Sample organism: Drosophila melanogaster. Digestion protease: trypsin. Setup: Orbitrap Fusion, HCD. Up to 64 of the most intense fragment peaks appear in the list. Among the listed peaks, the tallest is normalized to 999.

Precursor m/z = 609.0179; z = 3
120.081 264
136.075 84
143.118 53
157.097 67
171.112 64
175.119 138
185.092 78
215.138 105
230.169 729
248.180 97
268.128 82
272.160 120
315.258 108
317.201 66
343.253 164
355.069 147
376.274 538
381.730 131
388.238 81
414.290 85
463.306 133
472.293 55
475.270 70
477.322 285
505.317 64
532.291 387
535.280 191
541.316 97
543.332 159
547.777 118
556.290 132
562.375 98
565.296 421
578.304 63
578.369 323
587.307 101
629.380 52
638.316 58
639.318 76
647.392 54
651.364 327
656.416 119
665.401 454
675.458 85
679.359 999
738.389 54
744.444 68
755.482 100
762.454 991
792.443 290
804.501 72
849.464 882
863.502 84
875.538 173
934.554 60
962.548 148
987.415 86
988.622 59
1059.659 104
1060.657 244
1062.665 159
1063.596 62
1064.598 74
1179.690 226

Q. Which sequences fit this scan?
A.
* [TMT6plex]-SASGFIGLTPSTTK[TMT6plex]	secure, 99%

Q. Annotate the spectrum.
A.
120.08  F immonium
143.12  internal-IG-CO
157.10  internal-PS-CO
171.11  internal-IG
185.09  internal-PS
215.14  internal-LT
230.17  tag ion
272.16  internal-GLT
317.20  b1
376.27  y1
381.73  y5++
388.24  b2
475.27  b3
477.32  y2
532.29  b4
578.37  y3
647.39  y4-H2O
651.36  a5
665.40  y4
679.36  b5
744.44  y5-H2O
762.45  y5
792.44  b6
849.46  b7
863.50  y6
934.55  a8
962.55  b8
1063.60  b9
1064.60  b9 iso1

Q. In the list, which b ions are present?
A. b1, b2, b3, b4, b5, b6, b7, b8 and b9.

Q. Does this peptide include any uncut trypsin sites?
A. Zero missed sites.

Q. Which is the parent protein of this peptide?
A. Glycerol kinase 5 (Dmel\CG1271, Q9VZV9), residues 418 to 431; number of other genes with the same peptide: 1.

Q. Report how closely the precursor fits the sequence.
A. The m/z should be 609.0206 in theory, so the error is -4.4 ppm.